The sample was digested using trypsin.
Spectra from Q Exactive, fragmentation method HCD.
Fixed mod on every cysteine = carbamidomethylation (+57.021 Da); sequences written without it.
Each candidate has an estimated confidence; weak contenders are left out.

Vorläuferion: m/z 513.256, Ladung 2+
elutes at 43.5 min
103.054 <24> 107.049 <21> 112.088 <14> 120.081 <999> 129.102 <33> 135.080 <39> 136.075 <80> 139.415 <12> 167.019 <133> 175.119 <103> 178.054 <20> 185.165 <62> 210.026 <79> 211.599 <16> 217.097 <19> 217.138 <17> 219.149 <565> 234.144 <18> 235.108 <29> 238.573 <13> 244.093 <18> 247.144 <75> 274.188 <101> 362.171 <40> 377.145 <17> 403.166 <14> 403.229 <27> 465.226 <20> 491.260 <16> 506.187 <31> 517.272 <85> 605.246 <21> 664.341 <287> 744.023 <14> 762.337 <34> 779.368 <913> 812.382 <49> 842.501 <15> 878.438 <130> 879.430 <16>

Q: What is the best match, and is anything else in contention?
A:
* FVDFNEVR 99%

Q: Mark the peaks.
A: immonium R-NH3 = 112.088, immonium F = 120.081, y1+ = 175.119, a2+ = 219.149, int NE = 244.093, b2+ = 247.144, y2+ = 274.188, b3+ = 362.171, int DFN = 377.145, y3+ = 403.229, int DFNE = 506.187, y4+ = 517.272, y5+ = 664.341, y6-NH3+ = 762.337, y6+ = 779.368, y7+ = 878.438

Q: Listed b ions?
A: b2 and b3.

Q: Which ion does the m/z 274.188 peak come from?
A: m/z 274.188 is assigned as y2+, that is, the last 2 residues (VR), charge 1+.

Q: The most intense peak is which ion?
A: m/z 120.081 is immonium F: the immonium ion of phenylalanine.

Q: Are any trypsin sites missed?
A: Missed sites: 0.